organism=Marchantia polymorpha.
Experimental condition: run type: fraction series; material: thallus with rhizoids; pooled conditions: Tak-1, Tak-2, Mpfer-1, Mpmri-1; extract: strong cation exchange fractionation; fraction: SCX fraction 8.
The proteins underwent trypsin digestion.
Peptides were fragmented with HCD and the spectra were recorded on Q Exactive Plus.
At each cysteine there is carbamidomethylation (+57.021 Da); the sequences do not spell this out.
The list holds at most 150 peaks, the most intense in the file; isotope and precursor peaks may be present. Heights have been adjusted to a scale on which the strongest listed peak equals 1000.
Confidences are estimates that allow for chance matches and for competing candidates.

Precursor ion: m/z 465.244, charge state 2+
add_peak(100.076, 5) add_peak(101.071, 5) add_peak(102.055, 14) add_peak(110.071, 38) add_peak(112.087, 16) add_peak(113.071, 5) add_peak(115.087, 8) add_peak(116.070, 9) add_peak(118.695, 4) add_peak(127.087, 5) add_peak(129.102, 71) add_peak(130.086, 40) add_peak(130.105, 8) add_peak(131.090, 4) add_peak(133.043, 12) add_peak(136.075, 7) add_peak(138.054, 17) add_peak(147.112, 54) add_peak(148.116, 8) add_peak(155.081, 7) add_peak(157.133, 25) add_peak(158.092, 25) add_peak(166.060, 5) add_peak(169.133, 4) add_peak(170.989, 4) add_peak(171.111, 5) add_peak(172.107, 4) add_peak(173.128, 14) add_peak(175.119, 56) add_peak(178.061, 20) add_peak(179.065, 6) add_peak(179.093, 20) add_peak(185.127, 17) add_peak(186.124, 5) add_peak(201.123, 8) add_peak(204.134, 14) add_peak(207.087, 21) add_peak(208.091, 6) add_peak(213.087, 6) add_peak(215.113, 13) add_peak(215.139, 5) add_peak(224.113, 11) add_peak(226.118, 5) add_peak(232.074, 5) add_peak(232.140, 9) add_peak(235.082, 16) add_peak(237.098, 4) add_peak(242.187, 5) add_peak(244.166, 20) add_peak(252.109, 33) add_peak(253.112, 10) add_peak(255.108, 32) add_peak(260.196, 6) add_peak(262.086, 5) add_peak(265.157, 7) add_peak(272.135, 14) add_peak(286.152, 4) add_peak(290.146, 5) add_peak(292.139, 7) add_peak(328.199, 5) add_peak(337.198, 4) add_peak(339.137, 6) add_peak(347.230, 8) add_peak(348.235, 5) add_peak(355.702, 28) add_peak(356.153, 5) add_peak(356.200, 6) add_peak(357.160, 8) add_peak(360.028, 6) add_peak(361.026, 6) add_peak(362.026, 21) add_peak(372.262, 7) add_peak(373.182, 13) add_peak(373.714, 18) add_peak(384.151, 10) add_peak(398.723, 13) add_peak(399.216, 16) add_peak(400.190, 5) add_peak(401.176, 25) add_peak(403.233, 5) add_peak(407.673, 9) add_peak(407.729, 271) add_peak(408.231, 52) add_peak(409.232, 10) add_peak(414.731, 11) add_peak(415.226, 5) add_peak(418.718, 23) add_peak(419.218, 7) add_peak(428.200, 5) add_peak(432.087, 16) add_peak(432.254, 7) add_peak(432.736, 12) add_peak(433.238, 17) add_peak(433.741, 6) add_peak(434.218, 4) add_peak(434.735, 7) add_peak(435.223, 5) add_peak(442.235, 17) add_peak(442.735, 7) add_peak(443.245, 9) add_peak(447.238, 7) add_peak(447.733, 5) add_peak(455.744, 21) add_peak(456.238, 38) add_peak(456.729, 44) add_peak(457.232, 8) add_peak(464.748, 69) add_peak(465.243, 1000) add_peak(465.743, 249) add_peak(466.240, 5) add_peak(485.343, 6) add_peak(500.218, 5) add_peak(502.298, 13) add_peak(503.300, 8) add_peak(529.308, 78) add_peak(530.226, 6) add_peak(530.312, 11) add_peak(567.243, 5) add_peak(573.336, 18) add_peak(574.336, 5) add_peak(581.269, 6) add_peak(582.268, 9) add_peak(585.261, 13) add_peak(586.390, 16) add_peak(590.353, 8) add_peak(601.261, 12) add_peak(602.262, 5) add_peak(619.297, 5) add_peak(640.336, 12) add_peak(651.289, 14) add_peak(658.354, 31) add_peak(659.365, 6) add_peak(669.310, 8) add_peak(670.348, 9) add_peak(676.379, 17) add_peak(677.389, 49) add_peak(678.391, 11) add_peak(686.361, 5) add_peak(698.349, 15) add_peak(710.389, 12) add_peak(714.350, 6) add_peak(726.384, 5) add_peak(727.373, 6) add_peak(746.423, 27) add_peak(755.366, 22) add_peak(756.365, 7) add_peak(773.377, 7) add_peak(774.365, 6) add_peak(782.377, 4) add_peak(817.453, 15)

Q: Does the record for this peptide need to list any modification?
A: No, none to report.

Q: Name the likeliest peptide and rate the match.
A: DREPSLGR (secure)

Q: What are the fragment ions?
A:
mz,ion
102.055,imm. E
112.087,imm. R-NH3
158.092,y1-NH3
171.111,LG internal
173.128,SL-CO internal
175.119,y1
201.123,SL internal
215.113,y2-NH3
232.140,y2
255.108,b2-NH3
265.157,y5 2+
272.135,b2
286.152,RE internal
328.199,y3-NH3
373.182,a3
384.151,b3-NH3
398.723,y7-H2O 2+
399.216,y7-NH3 2+
401.176,b3
407.729,y7 2+
408.231,y7 2+ isotope
415.226,y4-NH3
432.254,y4
456.238,p-H2O 2+
456.729,p-NH3 2+
457.232,p-NH3 2+ isotope
465.243,p 2+
465.743,p 2+ isotope
466.240,p 2+ 2nd isotope
529.308,y5
530.312,y5 isotope
585.261,b5
640.336,y6-H2O
658.354,y6
670.348,a6
698.349,b6
727.373,a7
755.366,b7
756.365,b7 isotope

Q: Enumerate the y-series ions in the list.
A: y1, y2, y4, y5, y6 and y7.

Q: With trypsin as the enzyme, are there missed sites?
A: 1 missed, following R2.

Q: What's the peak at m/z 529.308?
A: That peak, m/z 529.308, is y5: the last 5 residues (PSLGR), charge 1+.